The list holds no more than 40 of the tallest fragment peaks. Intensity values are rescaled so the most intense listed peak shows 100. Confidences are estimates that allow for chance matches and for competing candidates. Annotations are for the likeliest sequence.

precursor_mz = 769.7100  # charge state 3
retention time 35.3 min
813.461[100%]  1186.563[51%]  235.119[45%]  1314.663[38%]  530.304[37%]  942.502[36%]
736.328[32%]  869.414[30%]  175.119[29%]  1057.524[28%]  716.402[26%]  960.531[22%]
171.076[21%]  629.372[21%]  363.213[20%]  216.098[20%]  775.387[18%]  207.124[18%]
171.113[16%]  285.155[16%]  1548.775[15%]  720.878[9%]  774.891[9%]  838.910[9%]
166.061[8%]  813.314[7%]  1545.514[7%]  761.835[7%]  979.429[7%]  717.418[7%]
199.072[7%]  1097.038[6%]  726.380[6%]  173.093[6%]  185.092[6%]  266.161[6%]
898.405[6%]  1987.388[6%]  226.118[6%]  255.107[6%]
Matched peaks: 175.12 (y1), 530.30 (y5), 629.37 (y6), 716.40 (y7), 813.46 (y8), 942.50 (y9), 1057.52 (y10), 1186.56 (y11), 1314.66 (y12), 1548.78 (y14), 774.89 (y14(2+)), 838.91 (y16(2+)), 171.11 (b2), 285.16 (b3), 185.09 (internal PS), 207.12 (internal PH-CO), 216.10 (internal NT), 226.12 (internal GAP), 235.12 (internal PH), 266.16 (internal HK), 363.21 (internal PHK), 736.33 (internal PHKEDE), 775.39 (y14(2+)+i)
Peptide call: IGNTEDGAPHKEDEPSVGQVAR at M+1
Confidence: highly likely
Other possibilities: n/a
Calculated mass: 2305.0935 Da | Protein: (E3-independent) E2 ubiquitin-conjugating enzyme (UBE2O, Q9C0C9) | Position in protein: 662-683 | Species: Homo sapiens | Neutral mass: 2306.108 Da (M+1 peak)

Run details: The sample originates from Homo sapiens. Sample conditions: material: colon mucosa biopsy (sigmoid); clinical group: ulcerative colitis (non-inflamed tissue); method: nanoLC C18, Q Exactive Plus, positive DDA, label-free. Digest: trypsin. MS2 fragmentation method: HCD.